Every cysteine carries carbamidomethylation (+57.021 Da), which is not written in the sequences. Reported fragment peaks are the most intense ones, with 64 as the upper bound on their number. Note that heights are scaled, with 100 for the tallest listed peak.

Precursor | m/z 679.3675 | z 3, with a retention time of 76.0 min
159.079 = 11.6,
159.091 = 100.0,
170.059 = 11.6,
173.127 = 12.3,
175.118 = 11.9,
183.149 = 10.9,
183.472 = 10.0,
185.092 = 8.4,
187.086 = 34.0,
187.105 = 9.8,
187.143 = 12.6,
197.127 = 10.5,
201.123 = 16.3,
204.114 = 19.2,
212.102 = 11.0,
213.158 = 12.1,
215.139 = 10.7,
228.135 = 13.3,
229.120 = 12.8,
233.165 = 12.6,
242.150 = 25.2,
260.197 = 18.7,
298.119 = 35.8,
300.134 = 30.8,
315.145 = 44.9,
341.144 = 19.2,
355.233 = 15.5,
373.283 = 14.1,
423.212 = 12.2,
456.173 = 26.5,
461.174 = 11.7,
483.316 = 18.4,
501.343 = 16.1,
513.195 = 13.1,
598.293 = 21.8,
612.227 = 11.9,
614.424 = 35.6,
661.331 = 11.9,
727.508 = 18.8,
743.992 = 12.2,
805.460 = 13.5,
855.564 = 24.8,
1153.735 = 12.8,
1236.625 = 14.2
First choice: [+42.0106]-AWQPDQDGLQQIIQLLK (0.99)
PTMs: acetylation on the N-terminus
Calculated mass: 2035.0738 Da
Matched intensity: 43%
Bonds covered: 8 of 16
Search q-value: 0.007
Order not shown by the fragments: A1-W2, Q3-D7, G8-Q10, L16-K17
Assignments: 159.091 -> imm(W), 187.143 -> y3²⁺, 260.197 -> y2, 300.134 -> b2, 341.144 -> internal-QPD, 355.233 -> internal-QII, 373.283 -> y3, 456.173 -> internal-PDQD, 501.343 -> y4, 513.195 -> internal-PDQDG, 614.424 -> y5, 727.508 -> y6, 855.564 -> y7, 1153.735 -> y10

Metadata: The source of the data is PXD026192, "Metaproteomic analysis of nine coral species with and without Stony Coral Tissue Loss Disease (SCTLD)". Sample details: organism: Meandrina meandrites; material: coral nubbin (tissue with skeleton). Proteolysis was carried out with trypsin. Tandem mass spectra were obtained on Orbitrap Fusion Lumos.